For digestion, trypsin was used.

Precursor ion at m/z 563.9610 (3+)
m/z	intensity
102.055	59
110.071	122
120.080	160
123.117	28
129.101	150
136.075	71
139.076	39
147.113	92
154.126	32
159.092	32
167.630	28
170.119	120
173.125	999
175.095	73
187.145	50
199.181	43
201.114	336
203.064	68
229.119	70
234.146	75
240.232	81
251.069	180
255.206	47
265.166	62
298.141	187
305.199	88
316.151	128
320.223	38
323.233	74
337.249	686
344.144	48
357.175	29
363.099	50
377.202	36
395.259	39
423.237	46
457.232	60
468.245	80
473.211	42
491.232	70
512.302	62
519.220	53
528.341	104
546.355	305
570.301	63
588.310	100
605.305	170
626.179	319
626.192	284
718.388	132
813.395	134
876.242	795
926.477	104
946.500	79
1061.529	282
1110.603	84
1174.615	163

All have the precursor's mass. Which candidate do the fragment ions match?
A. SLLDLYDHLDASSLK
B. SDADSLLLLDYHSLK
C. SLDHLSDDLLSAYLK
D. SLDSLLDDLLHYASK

D: SLDSLLDDLLHYASK.

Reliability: 0.99
Explained peaks: H immonium 110.071, y1-H2O 129.101, Y immonium 136.075, y1 147.113, y2 234.146, b3-H2O 298.141, b3 316.151, internal LDD 344.144, internal LLDD 457.232, y4 468.245, y5 605.305, y6 718.388, y8 946.500, y9 1061.529, y10 1174.615